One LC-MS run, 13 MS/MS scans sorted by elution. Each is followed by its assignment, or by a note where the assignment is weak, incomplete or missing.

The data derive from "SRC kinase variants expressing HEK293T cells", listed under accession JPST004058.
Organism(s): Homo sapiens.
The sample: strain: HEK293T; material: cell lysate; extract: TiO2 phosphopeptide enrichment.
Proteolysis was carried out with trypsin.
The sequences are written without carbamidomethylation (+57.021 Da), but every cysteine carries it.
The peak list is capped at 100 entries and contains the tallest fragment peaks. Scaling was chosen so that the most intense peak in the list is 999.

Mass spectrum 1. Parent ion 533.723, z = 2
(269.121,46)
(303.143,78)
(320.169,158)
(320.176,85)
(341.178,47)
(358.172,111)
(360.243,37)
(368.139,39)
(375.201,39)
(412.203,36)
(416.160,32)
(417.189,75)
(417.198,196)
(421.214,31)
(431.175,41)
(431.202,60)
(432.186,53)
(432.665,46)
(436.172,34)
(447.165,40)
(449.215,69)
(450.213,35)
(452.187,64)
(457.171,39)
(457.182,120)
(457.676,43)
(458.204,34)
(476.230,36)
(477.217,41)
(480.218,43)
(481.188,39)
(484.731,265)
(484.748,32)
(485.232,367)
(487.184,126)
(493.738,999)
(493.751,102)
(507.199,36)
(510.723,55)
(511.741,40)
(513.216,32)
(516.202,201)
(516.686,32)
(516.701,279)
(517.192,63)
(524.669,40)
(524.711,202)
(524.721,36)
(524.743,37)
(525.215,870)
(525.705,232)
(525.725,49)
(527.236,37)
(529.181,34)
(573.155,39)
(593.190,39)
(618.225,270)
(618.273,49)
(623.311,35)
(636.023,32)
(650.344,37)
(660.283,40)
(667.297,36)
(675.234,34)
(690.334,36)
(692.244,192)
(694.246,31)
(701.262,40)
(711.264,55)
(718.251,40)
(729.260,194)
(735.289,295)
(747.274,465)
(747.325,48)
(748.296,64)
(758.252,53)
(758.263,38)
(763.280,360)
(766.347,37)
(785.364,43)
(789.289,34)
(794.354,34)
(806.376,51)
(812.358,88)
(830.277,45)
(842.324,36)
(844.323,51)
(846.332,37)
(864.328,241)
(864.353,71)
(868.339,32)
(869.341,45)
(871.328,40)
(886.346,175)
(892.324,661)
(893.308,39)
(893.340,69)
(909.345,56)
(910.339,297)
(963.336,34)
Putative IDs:
1. YREY(+79.97)AER: 0.90
Monoisotopic mass: 1065.4281 Da
Intensity explained: 44%
Bond coverage: 6 of 6
Order not shown by the fragments: none
Identified fragments: prec-NH3++ 525.22, b6 892.32, y5 747.27, b5 763.28, a5 735.29, y4 618.23, prec-H3PO4++ 484.73, a6 864.33, y5-H2O 729.26, b4 692.24, y6-NH3 886.35, b2 320.17, y3-NH3 358.17, b2-NH3 303.14, b3 449.22, y6++ 452.19, b3-H2O 431.20, b3-NH3 432.19, int(EY(+79.97)AE) 573.16, y3 375.20, prec-H2O++ 524.72, int(REY(+79.97)) 529.18, a3 421.21

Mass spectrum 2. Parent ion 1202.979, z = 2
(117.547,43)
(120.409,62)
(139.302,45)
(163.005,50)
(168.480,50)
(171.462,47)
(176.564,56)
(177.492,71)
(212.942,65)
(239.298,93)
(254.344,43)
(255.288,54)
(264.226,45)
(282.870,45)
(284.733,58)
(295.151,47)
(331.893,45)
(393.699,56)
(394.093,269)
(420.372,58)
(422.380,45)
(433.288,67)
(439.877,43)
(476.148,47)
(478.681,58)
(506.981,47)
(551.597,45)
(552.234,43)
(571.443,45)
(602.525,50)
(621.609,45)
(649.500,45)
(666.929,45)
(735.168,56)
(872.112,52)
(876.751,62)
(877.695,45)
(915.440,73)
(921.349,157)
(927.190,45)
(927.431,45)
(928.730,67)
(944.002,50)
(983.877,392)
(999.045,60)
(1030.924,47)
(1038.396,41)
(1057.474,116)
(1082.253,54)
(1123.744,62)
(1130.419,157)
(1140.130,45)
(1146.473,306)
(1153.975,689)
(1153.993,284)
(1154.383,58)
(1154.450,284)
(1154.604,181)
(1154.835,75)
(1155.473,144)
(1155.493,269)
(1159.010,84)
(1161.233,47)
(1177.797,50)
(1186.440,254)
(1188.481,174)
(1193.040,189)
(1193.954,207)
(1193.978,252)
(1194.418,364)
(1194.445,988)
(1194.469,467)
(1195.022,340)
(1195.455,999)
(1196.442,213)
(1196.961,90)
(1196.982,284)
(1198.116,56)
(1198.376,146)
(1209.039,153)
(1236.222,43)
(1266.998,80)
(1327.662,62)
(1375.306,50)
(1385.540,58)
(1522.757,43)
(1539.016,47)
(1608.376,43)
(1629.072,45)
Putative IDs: unidentified

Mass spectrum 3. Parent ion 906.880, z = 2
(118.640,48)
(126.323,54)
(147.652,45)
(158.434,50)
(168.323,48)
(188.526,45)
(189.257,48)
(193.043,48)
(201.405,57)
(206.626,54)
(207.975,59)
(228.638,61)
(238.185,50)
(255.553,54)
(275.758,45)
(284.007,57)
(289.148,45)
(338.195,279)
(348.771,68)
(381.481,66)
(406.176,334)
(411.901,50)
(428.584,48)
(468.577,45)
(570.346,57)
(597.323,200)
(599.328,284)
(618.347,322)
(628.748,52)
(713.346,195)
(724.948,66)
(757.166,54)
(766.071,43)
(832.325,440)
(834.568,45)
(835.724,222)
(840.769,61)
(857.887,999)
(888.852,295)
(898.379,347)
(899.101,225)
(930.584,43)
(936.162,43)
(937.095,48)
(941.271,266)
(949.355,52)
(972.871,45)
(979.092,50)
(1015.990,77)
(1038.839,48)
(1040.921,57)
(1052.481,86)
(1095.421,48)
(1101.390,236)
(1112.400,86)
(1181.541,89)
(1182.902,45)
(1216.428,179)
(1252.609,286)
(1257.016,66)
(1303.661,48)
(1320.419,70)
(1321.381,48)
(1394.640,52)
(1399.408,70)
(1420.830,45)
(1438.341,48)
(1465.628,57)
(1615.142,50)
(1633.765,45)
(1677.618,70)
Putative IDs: not identified

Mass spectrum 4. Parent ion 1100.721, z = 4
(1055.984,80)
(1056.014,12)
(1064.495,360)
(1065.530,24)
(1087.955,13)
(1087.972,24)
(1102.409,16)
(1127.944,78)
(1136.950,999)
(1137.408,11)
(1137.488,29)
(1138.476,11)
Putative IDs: none found

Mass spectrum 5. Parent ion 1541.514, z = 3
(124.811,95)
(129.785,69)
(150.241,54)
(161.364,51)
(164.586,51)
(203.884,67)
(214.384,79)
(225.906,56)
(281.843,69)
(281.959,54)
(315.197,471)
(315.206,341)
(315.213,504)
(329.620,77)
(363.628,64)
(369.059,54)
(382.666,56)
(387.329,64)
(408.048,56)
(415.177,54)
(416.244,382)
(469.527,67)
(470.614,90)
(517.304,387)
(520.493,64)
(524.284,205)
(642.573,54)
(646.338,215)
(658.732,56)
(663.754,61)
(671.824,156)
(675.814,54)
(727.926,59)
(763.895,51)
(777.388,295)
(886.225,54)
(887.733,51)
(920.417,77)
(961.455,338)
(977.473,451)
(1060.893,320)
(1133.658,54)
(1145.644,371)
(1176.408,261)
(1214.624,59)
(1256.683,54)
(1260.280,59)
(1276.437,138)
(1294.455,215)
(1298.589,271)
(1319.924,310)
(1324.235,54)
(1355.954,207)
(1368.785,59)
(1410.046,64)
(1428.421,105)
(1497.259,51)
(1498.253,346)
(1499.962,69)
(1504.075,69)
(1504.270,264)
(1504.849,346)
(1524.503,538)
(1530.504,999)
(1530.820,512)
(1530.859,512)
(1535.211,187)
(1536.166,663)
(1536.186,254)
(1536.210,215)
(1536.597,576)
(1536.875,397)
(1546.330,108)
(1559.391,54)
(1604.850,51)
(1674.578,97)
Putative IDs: no peptide assigned

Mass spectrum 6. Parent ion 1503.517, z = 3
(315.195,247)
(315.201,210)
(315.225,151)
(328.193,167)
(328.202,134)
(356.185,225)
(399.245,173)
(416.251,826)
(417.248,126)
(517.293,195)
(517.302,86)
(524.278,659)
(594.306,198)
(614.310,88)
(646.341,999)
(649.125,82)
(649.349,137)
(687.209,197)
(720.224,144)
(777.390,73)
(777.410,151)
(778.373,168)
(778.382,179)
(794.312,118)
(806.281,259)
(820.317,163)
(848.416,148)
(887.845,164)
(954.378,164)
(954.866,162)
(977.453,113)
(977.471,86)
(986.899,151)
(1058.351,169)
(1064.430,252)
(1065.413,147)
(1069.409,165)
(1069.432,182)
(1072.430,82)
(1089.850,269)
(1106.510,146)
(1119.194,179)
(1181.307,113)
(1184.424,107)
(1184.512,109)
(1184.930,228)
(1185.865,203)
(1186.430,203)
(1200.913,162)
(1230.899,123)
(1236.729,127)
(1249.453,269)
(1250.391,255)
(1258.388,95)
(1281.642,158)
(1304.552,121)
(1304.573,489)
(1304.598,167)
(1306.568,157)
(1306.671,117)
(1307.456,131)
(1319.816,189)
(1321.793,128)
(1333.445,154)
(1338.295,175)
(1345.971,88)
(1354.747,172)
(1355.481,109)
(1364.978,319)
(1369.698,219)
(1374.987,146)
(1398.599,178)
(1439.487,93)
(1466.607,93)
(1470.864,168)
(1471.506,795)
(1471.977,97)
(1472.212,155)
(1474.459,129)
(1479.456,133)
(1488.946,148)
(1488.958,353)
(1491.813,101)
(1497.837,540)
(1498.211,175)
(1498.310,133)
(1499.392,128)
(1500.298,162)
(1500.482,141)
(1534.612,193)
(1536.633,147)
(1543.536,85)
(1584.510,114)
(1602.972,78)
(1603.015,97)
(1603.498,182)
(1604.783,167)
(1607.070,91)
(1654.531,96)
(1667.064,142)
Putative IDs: none found

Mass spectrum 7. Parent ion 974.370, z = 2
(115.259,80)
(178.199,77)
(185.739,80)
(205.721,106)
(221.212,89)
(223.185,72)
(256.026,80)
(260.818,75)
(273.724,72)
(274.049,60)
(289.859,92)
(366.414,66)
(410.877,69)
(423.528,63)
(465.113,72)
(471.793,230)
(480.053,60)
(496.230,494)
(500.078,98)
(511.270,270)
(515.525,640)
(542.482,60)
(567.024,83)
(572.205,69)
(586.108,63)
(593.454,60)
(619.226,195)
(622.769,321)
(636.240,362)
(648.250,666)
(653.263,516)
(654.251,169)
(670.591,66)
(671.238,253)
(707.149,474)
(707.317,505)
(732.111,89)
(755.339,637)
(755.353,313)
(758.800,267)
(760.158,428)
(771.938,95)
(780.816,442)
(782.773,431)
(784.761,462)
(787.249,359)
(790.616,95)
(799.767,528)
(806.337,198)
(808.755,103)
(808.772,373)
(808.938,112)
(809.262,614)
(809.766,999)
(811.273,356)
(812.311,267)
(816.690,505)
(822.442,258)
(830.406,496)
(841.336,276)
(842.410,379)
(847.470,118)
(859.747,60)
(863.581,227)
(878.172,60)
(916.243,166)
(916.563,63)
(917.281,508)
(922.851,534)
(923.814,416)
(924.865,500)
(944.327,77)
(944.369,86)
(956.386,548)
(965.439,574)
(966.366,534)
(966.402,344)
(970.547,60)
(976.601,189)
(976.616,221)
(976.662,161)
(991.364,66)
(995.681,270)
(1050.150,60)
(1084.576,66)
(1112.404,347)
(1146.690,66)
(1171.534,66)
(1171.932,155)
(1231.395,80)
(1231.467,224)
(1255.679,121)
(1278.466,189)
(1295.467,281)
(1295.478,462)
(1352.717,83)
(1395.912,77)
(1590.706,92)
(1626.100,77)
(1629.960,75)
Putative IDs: unidentified

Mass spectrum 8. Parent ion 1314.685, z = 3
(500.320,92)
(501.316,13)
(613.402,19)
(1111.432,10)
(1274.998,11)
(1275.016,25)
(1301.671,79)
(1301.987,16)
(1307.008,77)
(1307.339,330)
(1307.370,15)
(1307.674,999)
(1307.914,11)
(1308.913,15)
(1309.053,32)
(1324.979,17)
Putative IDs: unassigned

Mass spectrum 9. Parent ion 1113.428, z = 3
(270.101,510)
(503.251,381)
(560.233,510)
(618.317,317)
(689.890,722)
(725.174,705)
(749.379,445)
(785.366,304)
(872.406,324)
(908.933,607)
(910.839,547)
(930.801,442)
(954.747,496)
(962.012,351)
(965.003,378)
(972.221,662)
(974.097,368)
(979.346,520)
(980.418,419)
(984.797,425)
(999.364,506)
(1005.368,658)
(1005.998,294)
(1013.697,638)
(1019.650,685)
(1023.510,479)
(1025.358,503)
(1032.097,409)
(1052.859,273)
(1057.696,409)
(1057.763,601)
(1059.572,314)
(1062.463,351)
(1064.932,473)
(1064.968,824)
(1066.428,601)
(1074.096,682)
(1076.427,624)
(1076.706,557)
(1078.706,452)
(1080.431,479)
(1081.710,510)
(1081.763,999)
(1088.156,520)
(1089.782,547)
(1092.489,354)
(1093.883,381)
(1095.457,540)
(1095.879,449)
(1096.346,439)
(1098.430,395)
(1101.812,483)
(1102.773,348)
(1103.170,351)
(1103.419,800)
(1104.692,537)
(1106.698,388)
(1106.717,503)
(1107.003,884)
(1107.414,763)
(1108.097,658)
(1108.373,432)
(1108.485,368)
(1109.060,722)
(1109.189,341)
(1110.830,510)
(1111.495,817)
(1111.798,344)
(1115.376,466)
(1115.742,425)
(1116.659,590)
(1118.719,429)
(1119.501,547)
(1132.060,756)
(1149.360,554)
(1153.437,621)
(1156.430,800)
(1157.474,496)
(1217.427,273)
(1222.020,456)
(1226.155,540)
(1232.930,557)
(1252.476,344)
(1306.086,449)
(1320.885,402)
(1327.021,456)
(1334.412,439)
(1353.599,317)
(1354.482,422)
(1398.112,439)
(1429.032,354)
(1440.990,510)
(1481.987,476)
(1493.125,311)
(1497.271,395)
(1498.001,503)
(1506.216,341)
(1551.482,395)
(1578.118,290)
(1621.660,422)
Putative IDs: unidentified

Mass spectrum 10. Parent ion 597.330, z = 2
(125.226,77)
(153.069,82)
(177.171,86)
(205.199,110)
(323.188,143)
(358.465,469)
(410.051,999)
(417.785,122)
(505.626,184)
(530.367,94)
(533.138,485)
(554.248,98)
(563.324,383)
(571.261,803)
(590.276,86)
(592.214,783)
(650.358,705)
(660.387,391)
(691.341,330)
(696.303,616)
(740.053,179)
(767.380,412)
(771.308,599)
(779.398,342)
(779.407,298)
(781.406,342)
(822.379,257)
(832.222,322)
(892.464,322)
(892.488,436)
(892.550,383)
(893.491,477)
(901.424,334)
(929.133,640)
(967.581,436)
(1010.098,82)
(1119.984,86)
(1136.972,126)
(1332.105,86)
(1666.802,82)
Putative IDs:
1. TSIIEAQYLR: 0.80
Identified fragments: y5 650.36, y7 isotope 893.49, y7 892.49, y6 779.41

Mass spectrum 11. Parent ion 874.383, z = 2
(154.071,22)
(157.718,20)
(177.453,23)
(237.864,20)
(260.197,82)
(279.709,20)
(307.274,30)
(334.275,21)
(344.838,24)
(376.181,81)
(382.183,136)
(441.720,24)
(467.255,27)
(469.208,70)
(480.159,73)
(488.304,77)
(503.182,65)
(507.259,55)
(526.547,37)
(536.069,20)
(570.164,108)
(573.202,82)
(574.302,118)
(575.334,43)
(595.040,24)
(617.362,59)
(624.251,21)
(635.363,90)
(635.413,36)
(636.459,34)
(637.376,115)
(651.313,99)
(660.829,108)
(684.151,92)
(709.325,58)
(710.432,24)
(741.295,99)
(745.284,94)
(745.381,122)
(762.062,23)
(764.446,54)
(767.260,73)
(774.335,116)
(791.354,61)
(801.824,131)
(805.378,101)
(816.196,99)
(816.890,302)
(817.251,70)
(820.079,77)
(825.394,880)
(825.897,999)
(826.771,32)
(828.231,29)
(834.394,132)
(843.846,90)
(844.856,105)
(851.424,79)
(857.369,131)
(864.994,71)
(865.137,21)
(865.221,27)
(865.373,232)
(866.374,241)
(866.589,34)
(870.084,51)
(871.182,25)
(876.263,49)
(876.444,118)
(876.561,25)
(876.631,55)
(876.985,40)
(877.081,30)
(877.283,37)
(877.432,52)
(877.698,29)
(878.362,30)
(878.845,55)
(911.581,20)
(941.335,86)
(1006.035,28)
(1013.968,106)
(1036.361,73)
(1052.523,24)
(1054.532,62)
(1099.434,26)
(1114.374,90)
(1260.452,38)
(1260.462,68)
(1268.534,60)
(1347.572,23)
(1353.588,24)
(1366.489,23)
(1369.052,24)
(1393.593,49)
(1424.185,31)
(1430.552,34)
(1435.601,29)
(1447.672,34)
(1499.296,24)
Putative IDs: none found

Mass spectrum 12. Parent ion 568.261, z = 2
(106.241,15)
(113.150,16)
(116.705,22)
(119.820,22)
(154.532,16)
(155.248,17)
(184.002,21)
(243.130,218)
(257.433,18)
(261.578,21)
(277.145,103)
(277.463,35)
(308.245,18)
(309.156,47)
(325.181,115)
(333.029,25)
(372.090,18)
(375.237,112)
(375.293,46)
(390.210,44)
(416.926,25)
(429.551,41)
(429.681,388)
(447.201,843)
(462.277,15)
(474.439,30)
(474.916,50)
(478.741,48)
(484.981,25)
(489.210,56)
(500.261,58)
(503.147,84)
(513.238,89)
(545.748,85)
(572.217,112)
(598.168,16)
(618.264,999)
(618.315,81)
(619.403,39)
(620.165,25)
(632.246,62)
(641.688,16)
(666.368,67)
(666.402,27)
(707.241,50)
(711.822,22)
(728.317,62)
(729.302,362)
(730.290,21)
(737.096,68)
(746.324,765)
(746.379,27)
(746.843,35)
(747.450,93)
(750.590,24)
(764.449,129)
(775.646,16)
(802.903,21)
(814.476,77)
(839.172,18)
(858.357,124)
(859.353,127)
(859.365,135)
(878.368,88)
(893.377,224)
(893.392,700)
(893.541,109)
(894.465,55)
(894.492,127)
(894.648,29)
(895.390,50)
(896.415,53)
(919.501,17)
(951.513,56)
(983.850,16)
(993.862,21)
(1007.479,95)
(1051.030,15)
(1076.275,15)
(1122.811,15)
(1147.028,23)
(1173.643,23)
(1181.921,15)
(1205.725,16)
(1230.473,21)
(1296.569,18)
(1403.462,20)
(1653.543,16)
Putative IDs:
1. ELFQY(+79.97)ISR: 0.40
Identified fragments: y4 618.26, y6++ 447.20, y5 746.32, y6 893.39, y5-NH3 729.30, b2 243.13, y3 375.24, int(LFQY(+79.97)) 632.25, y5-H2O 728.32, b3 390.21

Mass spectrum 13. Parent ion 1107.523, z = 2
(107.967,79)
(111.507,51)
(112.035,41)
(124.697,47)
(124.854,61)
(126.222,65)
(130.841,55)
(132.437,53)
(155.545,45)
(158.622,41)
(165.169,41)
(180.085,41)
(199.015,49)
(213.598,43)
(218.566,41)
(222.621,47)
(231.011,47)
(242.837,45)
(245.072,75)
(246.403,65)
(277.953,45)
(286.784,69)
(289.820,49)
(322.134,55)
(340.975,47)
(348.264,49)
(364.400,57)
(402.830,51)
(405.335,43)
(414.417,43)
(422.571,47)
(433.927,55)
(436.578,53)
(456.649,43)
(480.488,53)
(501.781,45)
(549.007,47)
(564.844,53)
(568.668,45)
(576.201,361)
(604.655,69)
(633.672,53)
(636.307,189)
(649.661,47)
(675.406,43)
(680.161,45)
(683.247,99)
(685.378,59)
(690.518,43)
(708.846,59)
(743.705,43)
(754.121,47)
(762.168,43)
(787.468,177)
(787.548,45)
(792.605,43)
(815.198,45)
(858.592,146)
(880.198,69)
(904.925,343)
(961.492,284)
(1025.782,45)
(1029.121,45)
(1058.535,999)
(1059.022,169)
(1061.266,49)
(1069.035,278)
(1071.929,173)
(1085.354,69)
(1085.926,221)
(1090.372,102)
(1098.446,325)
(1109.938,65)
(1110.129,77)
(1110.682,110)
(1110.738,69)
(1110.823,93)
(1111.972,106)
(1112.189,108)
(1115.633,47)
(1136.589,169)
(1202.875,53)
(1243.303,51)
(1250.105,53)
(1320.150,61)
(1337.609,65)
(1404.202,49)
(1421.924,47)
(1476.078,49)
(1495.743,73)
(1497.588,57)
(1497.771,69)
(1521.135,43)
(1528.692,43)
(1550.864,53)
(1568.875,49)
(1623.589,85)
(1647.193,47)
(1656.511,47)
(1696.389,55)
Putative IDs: no reliable match